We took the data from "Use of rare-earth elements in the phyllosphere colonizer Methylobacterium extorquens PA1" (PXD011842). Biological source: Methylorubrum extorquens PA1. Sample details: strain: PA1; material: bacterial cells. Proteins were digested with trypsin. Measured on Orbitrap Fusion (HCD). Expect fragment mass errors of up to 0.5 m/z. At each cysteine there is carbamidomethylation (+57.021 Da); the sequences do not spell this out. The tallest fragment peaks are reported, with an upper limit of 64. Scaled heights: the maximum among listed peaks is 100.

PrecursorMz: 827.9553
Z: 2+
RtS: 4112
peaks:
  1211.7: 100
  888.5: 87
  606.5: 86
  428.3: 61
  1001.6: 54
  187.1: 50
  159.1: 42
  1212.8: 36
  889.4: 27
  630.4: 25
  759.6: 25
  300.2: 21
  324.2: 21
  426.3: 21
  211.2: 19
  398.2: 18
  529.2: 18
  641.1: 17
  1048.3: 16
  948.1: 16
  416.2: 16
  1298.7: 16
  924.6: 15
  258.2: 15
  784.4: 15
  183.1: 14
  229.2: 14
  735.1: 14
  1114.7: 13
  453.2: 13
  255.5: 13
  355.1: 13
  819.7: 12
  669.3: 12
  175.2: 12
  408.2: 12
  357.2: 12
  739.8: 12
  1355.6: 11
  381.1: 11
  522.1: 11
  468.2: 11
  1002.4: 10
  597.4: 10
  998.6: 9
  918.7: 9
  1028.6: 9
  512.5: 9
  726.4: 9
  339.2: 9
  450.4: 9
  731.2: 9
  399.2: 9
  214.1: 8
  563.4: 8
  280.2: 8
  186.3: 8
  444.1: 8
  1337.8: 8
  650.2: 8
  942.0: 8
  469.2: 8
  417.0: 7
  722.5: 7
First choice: SVLGSPLIEETTPVGR (0.99)
PTMs: none
Elemental formula: C72H123N19O25
Calculated monoisotopic mass: 1653.8938 Da
Share of listed intensity explained: 63%
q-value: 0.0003
Stretches of unproven order: P13-G15
Assignments: y1 175.2, y4 428.3, y6 630.4, y7 759.6, y8 888.5, y9 1001.6, y10 1114.7, y11 1211.7, y11^2 606.5, y12 1298.7, y12^2 650.2, y14^2 735.1, y15^2 784.4, b2 187.1, b3 300.2, b4 357.2, b5 444.1, y2-18 214.1, y13-18 1337.8, b4-18 339.2, b5-18 426.3, a2 159.1, a5 416.2, y8 iso1 889.4, y9 iso1 1002.4, y11 iso1 1212.8